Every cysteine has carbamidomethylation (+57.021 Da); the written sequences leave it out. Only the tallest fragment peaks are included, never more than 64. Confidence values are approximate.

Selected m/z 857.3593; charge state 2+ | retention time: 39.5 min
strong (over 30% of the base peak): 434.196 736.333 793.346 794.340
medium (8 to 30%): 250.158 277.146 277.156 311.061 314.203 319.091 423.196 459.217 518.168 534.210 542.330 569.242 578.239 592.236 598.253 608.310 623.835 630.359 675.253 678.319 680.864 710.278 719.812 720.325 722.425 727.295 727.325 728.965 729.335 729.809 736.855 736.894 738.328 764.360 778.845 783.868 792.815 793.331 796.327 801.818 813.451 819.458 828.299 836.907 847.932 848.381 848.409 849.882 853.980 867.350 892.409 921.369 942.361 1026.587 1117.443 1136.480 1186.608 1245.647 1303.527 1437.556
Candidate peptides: {"IYGDEDEVDMLSDGR": "90%"}
Modifications: none
Formula: C70H108N18O30S
Calculated mass: 1712.7199 Da
Intensity explained: 23%
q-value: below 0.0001
Peaks accounted for:
m/z 434.196: y4
m/z 678.319: y6 +ML
m/z 793.346: y7 +D
m/z 892.409: y8 +V
m/z 1136.480: y10 +DE
m/z 1437.556: y13 +GDE
m/z 277.156: b2 +IY
m/z 578.239: b5 +GDE
m/z 921.369: b8 +DEV
m/z 710.278: y13-H2O++
m/z 675.253: b6-H2O

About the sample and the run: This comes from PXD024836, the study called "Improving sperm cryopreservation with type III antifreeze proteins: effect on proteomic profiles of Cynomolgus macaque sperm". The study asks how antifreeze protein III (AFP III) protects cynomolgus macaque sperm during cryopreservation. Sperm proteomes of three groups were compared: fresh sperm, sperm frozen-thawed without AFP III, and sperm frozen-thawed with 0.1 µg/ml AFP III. Sample details: organism: Macaca fascicularis; material: sperm. Cleaved with trypsin. Mass spectrometer used: timsTOF Pro.